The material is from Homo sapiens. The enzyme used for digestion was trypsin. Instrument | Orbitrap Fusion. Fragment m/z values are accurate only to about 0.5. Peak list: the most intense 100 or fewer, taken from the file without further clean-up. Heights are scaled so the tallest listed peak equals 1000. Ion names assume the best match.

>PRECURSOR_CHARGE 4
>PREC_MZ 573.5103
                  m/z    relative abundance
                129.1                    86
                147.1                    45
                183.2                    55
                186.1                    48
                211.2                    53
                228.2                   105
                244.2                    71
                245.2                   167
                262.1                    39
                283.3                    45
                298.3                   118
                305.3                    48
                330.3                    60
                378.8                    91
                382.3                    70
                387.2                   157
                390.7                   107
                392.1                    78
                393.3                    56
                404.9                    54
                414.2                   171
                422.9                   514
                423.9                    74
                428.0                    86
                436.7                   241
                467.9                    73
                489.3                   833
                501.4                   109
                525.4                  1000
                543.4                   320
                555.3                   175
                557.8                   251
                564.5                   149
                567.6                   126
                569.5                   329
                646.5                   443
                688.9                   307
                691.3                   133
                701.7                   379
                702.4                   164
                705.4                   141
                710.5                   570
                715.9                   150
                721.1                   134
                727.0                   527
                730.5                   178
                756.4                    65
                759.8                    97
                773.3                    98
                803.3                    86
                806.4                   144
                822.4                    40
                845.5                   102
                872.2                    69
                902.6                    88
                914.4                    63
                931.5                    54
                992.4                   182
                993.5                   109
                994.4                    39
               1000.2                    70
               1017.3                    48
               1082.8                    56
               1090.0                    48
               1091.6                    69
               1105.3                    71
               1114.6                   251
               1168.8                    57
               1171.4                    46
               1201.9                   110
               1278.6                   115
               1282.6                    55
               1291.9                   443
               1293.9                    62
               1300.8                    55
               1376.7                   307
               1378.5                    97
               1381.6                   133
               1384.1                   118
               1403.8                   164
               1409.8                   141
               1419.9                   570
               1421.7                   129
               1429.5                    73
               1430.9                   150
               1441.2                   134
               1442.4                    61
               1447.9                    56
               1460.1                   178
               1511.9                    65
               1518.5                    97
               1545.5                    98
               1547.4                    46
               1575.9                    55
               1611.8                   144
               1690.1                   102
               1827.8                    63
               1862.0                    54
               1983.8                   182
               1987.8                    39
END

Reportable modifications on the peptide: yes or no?
Modified: yes (oxidation on M3 and oxidation on M5).

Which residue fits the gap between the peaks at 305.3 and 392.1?
It works out to 86.8, which fits serine (S) (residue mass 87.0).

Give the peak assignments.
489.3 y5
710.5 y13(2+)
1419.9 y13
727.0 y19(3+)
646.5 y12(2+)
1291.9 y12
701.7 y13-H2O(2+)
688.9 y18(3+)
557.8 b9(2+)
1114.6 b9
436.7 b7(2+)
992.4 y9
245.2 y5(2+)
387.2 b6(2+)
715.9 b19(3+)
806.4 y8
691.3 y7
993.5 y9 M+1
228.2 b2
773.3 b6
759.8 y14(2+)
129.1 y1-H2O
392.1 y4
756.4 b6-NH3
330.3 b5(2+)
1282.6 b11-NH3
211.2 b2-NH3
305.3 y3
1171.4 b10
147.1 y1

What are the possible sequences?
LNM(ox)HM(ox)NVQNGKWDSDPSGTK, probability 0.98

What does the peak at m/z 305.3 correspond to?
Ion y3 is the peak at m/z 305.3: the last 3 residues (GTK), charge 1+.

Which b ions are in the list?
b2, b5, b6, b7, b9, b10 and b19.

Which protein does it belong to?
Amyloid-beta precursor protein (APP, P05067), residues 41 to 60.